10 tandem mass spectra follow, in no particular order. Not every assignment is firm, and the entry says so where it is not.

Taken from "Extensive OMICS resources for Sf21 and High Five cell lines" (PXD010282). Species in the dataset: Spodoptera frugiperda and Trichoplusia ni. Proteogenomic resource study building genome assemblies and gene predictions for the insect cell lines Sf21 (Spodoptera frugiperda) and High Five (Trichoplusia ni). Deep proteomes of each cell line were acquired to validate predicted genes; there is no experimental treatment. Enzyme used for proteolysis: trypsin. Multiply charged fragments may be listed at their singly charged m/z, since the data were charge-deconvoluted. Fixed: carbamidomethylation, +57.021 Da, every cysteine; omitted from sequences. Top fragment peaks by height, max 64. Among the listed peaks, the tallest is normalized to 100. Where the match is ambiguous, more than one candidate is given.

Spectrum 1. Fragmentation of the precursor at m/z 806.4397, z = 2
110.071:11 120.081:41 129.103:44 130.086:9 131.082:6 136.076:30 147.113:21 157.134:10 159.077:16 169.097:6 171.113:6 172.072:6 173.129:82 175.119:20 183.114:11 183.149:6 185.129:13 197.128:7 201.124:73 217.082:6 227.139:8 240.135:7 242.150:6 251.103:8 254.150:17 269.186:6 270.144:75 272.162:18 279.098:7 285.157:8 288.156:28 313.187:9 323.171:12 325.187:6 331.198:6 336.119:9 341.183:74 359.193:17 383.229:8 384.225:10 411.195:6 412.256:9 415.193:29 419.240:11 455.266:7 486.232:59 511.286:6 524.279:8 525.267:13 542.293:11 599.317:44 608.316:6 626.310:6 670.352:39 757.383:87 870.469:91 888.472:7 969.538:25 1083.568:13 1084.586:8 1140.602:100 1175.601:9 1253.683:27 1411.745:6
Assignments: y1 +K 147.11, y4 +D[-18.0106]GN 415.19, y5 +A 486.23, y6 +L 599.32, y7 +A 670.35, y8 +S 757.38, y9 +I 870.47, y10 +V 969.54, y11 +N 1083.57, y11^2 542.29, y12 +G 1140.60, y13 +L 1253.68, y15 +SA 1411.75, b2 +SL 201.12, b3 +S 288.16, b4 +A 359.19, y1-18 129.10, y1-17 130.09, b2-18 183.11, b3-18 270.14, b4-18 341.18, b6-18 511.29, b7-17 626.31, a2 173.13, a4 331.20, int. SA-28 131.08, int. AL-28 157.13, int. SA 159.08, int. LG 171.11, int. GN 172.07, int. AL 185.13, int. ALG 242.15, int. LSA-18 254.15, int. LSA 272.16, int. LGN 285.16, int. LGNV 384.23
Match: SLSALGNVISALAD[-18.0106]GNK - fairly confident
Modifications: dehydration on D14 | Chemical formula: C69H118N20O24 | Neutral mass: 1610.865 Da

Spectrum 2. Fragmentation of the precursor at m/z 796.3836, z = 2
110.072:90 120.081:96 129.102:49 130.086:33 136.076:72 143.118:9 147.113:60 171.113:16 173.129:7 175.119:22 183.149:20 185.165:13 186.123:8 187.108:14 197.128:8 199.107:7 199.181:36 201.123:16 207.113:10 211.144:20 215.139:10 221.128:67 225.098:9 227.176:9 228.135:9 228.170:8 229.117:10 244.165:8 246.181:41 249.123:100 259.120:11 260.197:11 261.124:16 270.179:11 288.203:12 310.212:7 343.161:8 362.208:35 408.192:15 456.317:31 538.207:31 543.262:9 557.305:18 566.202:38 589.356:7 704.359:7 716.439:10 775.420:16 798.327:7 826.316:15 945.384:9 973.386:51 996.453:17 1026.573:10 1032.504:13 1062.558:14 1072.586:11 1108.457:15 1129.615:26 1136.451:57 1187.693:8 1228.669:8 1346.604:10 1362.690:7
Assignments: y1 +K 147.11, y2 +V 246.18, y4 +PI 456.32, y8 1026.57, b5 566.20, b7 +PY 826.32, b8 +F 973.39, b9 +Y 1136.45, y1-18 129.10, y1-17 130.09, y2-18 228.17, a5 538.21, a7 798.33, a9 1108.46, int. PI-28 183.15, int. PI 211.14, int. PY 261.12, int. PIV 310.21, int. PYF 408.19, Imm-H 110.07, Imm-F 120.08, Imm-Y 136.08
Match: EAMD[-18.0106]HPYFYPIVK - leaning; alternatively E[-18.0106]AMDHPYFYPIVK - doubtful
The fragments leave the site open.
Neutral mass: 1590.753 Da

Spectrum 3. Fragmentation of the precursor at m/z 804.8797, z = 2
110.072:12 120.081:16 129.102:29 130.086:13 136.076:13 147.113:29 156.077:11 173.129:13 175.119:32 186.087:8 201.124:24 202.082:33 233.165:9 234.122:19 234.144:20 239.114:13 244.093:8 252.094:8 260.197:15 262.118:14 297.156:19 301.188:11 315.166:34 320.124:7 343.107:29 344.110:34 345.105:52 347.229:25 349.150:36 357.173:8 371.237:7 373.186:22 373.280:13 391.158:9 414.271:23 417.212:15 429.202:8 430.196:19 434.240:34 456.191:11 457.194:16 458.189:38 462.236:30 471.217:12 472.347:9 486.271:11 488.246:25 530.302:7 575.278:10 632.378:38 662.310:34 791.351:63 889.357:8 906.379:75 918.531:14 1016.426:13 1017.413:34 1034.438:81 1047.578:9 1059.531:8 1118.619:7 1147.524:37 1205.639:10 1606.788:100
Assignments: y1 +R 175.12, y4 +PSE 488.25, y5 +S 575.28, y6 +S 662.31, y7 +E 791.35, y8 +N[+0.9840] 906.38, y9 +Q 1034.44, y10 +I 1147.52, b2 +IS 201.12, b3 +N 315.17, b4 +F 462.24, y3-18 373.19, y4-17 471.22, y8-17 889.36, y9-18 1016.43, y9-17 1017.41, b3-18 297.16, a2 173.13, a4 434.24, int. SN 202.08, int. NF-28 234.12, int. QN[+0.9840] 244.09, int. NF 262.12, int. SNF 349.15, Imm-F 120.08
Match: ISNFIQN[+0.9840]ESSPSER - confident
Modifications: deamidation on N7 | Chemical formula: C67H105N19O27 | Organism: Spodoptera frugiperda | Neutral mass: 1607.745 Da

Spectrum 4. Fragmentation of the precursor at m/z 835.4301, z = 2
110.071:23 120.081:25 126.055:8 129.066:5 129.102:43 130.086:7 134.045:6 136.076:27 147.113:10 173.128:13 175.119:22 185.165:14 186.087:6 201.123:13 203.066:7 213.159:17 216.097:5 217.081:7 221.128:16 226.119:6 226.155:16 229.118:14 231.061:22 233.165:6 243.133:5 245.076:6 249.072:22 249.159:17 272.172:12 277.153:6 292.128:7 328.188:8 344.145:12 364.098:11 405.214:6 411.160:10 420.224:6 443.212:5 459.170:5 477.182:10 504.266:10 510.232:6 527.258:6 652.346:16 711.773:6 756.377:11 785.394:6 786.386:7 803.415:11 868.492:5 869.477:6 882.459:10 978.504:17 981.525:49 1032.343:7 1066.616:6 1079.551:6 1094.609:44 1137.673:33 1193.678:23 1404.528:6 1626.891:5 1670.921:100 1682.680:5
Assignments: y1 +D 134.05, y2 +D 249.07, y3 +D 364.10, y4 +L 477.18, b2 +PK 226.16, b8 882.46, b9 +V 981.53, b10 +I 1094.61, b11 +V 1193.68, y2-18 231.06, y4-18 459.17, a10 1066.62, int. VLD 328.19, int. DEV 344.15, int. VLDD 443.21
Match: PKPITTDEVIVLDDD - confident
Modifications: none | Chemical formula: C73H120N16O28 | Neutral mass: 1668.846 Da

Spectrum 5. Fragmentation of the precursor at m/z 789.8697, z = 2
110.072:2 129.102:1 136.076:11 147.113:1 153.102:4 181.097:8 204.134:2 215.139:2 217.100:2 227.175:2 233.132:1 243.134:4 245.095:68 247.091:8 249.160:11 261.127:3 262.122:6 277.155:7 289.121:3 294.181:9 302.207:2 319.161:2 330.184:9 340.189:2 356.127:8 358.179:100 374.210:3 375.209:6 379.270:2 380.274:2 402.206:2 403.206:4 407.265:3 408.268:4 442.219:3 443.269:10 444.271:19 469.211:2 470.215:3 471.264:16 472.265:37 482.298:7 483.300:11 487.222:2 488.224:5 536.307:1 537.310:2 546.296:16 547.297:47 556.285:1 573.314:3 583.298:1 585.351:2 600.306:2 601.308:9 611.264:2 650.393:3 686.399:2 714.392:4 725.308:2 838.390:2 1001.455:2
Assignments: y1 +K 147.11, y2 +G 204.13, y3 +D 319.16, y5 +YE 611.26, y6 +N 725.31, y7 +L 838.39, y8 +Y 1001.46, b2 +LY 277.16, y1-18 129.10, b3-18 330.18, a2 249.16, Imm-Y 136.08
Match: LYATEYLNYEDGK - fairly confident
Modifications: none | Chemical formula: C72H103N15O25 | Neutral mass: 1577.725 Da

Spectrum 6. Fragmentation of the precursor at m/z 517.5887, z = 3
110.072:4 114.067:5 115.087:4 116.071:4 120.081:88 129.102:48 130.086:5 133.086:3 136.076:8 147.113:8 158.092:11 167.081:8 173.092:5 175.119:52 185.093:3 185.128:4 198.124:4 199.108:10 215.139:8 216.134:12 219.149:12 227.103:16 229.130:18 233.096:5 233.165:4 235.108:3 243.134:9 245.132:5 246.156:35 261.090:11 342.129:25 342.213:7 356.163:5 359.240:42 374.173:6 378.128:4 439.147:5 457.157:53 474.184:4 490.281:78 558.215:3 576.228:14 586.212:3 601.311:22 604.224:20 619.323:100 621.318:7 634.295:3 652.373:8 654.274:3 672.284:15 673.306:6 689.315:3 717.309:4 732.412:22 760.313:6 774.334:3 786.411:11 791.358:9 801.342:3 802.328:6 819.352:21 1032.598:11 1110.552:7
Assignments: y1 +R 175.12, y2 +A 246.16, y3 +I 359.24, y4 +M 490.28, y5 +E 619.32, y6 +L 732.41, b2 +SK 216.13, b6 672.28, b7 +F 819.35, y1-17 158.09, y2-17 229.13, y3-17 342.21, y5-18 601.31, b2-18 198.12, b2-17 199.11, b6-18 654.27, b7-18 801.34, b7-17 802.33, a7 791.36, int. IA 185.13, int. LE-28 215.14, int. PE 227.10, int. EM-28 233.10, int. LE 243.13, int. MI 245.13, int. EM 261.09, int. PED 342.13, int. LEM-18 356.16, int. LEM 374.17, int. DDF 378.13, int. PEDD 457.16, int. PEDDF 604.22, int. PEDDFL 717.31, Imm-F 120.08
Match: SKPEDDFLEMIAR - fairly confident
Modifications: none | Chemical formula: C67H107N17O23S | Organism: Spodoptera frugiperda | Neutral mass: 1549.744 Da

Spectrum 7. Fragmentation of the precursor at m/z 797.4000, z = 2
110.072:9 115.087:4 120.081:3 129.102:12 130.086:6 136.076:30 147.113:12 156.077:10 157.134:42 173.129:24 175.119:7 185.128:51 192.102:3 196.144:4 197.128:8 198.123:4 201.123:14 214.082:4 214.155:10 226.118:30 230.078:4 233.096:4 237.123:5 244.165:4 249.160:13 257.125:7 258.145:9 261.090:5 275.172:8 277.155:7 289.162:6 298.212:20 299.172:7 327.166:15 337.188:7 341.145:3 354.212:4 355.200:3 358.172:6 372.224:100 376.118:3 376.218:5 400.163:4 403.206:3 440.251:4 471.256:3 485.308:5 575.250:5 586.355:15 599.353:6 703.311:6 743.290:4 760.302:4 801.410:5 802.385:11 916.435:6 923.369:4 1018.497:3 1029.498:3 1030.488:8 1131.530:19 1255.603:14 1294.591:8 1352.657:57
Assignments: y1 +R 175.12, y2 +N 289.16, y3 +N 403.21, y5 +GN[+0.9840] 575.25, y6 +Q 703.31, y7 +V 802.39, y9 +NI 1029.50, y11 +PE 1255.60, y12 +P 1352.66, a2 214.16
Match: QLPPENIVQGN[+0.9840]NNR - fairly confident; alternatively QLPPENIVQGNN[+0.9840]NR - doubtful
The fragments leave the site open.
Modifications: deamidation on N11 | Chemical formula: C66H108N22O24 | Organism: Spodoptera frugiperda | Neutral mass: 1592.785 Da

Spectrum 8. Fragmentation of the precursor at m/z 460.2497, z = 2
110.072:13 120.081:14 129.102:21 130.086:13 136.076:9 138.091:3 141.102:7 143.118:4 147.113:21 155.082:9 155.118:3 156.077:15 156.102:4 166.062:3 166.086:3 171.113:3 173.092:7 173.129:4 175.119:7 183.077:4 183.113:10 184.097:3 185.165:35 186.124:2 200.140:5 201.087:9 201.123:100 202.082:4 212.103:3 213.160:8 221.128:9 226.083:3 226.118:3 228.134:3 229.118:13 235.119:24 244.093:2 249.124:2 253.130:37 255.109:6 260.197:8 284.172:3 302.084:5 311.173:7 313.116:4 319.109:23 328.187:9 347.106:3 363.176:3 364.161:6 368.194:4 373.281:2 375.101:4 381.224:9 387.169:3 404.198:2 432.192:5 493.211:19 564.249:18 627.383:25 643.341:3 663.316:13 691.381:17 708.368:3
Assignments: y1 +K 147.11, y2 +L 260.20, y3 +I 373.28, y6 +GNM[+15.9949] 691.38, b2 +DL 229.12, y1-18 129.10, y1-17 130.09, y6-64 627.38, a2 201.12, int. GNM[+15.9949] 319.11, int. LGNM[+15.9949] 432.19
Match: DLGNM[+15.9949]ILK - tentative
Neutral mass: 918.485 Da

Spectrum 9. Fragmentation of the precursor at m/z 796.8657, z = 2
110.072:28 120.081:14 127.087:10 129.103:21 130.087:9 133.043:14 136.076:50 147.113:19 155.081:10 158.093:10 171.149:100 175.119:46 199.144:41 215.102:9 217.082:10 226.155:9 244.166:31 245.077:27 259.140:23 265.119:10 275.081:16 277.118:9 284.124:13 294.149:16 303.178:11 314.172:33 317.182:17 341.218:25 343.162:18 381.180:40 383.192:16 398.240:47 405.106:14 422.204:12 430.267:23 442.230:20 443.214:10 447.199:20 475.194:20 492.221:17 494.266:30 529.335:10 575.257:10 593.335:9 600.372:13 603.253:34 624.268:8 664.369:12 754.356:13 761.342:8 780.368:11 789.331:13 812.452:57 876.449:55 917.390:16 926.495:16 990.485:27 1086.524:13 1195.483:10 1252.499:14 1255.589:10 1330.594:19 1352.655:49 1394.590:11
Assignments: y1 +K 147.11, y2 +M[+15.9949] 294.15, y3 +S 381.18, y4 +L 494.27, y5 +V 593.34, y6 +A 664.37, y8 +PD 876.45, y9 +N 990.49, y12 +DEC 1394.59, b2 +VV 199.14, b3 +D 314.17, b4 +E 443.21, y1-18 129.10, y1-17 130.09, y2-17 277.12, y3-64 317.18, y4-64 430.27, y5-64 529.34, y6-64 600.37, y8-64 812.45, y9-64 926.50, y10-64 1086.52, y12-64 1330.59, a2 171.15, int. PDA 284.12, int. PDAV 383.19, int. DEC 405.11, Imm-C(cam) 133.04
Match: VVDECNPDAVLSM[+15.9949]K - confident
Modifications: oxidation on M13 | Chemical formula: C65H109N17O25S2 | Neutral mass: 1591.717 Da

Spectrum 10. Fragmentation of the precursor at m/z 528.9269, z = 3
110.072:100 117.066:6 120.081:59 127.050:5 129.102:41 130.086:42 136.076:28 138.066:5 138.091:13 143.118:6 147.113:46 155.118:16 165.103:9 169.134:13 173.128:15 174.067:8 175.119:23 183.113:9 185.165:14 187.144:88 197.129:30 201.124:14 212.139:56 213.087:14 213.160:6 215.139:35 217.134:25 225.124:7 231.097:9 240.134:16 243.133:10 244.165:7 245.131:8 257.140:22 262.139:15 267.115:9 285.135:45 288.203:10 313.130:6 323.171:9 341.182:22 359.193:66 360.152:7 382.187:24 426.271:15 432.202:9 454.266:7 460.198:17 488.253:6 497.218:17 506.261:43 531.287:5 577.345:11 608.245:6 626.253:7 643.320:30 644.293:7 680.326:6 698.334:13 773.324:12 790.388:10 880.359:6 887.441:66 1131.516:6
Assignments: y1 +K 147.11, y2 +D 262.14, y3 +P 359.19, y4 +F 506.26, y5 +H 643.32, y6 +F 790.39, y7 +P 887.44, y9 +ED 1131.52, b4 341.18, b5 +I 454.27, b7 +ED 698.33, y1-18 129.10, y1-17 130.09, y4-18 488.25, b2-18 127.05, b3-18 240.13, b4-18 323.17, b7-18 680.33, a2 117.07, a5 426.27, int. IT[-18.0106]-28 169.13, int. SI-28 173.13, int. SI-18 183.11, int. IT[-18.0106] 197.13, int. SI 201.12, int. DP 213.09, int. IE-28 215.14, int. IE-18 225.12, int. IE 243.13, int. FH-28 257.14, int. FH 285.14, int. PFH 382.19, int. FHF 432.20, Imm-H 110.07, Imm-F 120.08
Match: GSIT[-18.0106]IEDPFHFPDK - tentative; alternatively GS[-18.0106]ITIEDPFHFPDK - doubtful
The fragments leave the site open.
Neutral mass: 1583.759 Da